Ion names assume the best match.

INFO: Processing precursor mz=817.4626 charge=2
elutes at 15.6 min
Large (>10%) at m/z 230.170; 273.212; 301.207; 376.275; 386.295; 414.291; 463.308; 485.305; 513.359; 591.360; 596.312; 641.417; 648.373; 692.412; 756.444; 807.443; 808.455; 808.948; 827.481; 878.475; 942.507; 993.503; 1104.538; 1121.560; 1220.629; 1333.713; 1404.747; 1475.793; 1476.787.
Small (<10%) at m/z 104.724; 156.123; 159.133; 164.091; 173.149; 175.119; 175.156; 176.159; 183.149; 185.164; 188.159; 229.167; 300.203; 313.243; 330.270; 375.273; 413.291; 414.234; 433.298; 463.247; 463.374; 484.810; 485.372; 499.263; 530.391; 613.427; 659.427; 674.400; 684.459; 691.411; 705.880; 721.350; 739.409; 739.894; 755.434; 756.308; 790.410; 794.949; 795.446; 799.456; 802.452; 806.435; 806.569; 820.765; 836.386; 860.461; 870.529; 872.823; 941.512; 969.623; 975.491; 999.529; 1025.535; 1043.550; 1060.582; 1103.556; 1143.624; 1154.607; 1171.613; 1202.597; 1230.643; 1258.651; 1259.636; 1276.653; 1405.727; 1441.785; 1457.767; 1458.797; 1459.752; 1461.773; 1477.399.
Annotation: {"y1+ +K[TMT6plex]": 376.275, "y2+ +S": 463.308, "y3+ +Q": 591.360, "y4+ +T": 692.412, "y5+ +D": 807.443, "y6+ +A": 878.475, "y7+ +D": 993.503, "y8+ +Q": 1121.560, "y9+ +V": 1220.629, "y10+ +I": 1333.713, "b1+ +[TMT6plex]-A": 301.207, "b2+ +I": 414.291, "b3+ +V": 513.359, "b4+ +Q": 641.417, "b5+ +D": 756.444, "b6+ +A": 827.481, "b7+ +D": 942.507, "b8+ +T": 1043.550, "b9+ +Q": 1171.613, "b10+ +S": 1258.651, "y4-H2O+": 674.400, "y5-NH3+": 790.410, "y6-H2O+": 860.461, "y7-H2O+": 975.491, "y8-H2O+": 1103.556, "y8-NH3+": 1104.538, "b8-H2O+": 1025.535, "a1+": 273.212, "a2+": 386.295, "a4+": 613.427, "a9+": 1143.624, "a10+": 1230.643, "prec-H2O++": 808.455, "prec-NH3++": 808.948, "whole tag": 230.170}
First choice: [TMT6plex]-AIVQDADTQSK[TMT6plex] - 99%
Theoretical neutral mass: 1632.9088 Da
Error: +1.1 ppm
Share of listed intensity explained: 75%
Backbone bonds with an ion: 10 of 10
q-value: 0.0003
Protein match: Dynactin subunit 2 (DCTN2, Q9PTG6)
Residues: 303-313
Order not fixed by the main ion series: none

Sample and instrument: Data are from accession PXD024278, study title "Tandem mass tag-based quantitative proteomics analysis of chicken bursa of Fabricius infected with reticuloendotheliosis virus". Sample: Gallus gallus. Bursa ground in liquid nitrogen, TCA/acetone precipitation, SDS lysis, trypsin digestion, TMT labelling and pooling, high-pH reversed-phase fractionation into 6 fractions; nanoLC (EASY-nLC 1000) Q Exactive Plus DDA. Recorded for this sample: strain: specific-pathogen-free chicken; material: bursa of Fabricius; fraction: 5. Enzymatic digestion was performed using trypsin. The mass spectrometer used was Q Exactive Plus, with HCD as the fragmentation method.